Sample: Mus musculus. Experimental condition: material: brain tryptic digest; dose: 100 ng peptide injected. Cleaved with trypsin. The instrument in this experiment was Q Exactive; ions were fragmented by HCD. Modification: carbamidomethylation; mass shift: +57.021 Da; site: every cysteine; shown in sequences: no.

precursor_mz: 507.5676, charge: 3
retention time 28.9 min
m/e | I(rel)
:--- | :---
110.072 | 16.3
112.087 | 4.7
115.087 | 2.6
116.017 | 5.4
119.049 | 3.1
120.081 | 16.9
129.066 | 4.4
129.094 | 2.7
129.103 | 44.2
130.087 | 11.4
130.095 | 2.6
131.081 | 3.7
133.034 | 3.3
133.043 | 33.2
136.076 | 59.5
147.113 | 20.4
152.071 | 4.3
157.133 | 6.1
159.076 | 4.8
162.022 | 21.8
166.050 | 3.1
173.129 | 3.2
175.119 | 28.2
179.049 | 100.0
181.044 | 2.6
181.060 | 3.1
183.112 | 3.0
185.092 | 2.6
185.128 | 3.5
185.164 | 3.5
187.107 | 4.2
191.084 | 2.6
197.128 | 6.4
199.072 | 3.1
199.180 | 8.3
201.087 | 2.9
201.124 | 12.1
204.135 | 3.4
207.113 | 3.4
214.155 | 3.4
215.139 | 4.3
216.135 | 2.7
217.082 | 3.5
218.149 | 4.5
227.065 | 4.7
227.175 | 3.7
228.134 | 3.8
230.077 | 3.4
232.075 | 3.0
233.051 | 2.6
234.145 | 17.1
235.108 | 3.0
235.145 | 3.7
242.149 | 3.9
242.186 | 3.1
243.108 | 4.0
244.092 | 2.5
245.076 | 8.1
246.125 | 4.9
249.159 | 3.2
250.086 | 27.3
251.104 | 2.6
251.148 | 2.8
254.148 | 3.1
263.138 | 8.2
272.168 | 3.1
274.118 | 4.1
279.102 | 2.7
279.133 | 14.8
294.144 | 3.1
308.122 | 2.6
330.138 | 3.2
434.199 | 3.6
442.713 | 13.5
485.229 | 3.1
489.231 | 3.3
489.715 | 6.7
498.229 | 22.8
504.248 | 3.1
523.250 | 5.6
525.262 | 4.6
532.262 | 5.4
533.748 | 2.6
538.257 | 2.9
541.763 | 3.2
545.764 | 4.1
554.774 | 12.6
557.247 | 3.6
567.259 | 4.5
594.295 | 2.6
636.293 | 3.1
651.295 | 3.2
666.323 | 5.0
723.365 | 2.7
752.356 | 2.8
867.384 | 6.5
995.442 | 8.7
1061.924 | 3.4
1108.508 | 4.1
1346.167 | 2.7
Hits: {"KDHADVSNQLYAC": "confident, 99%"}
Mass error: +5.5 ppm | Matched intensity: 41% | Backbone bonds with an ion: 7 of 12 | Protein: V-type proton ATPase subunit B, brain isoform (Atp6v1b2, P62814) | Position in protein: 413-425
Peak identities: 179.049 y1, 136.076 Y immonium, 133.043 C(cam) immonium, 250.086 y2, 498.229 b9(2+), 110.072 H immonium, 554.774 b10(2+), 995.442 b9, 489.715 b9-17(2+), 867.384 b8, 666.323 b6, 567.259 b5, 545.764 b10-18(2+), 434.199 b8(2+), 489.231 b9-18(2+), 330.138 int. SNQ, 636.293 b11(2+), 232.075 y2-18, 216.135 a2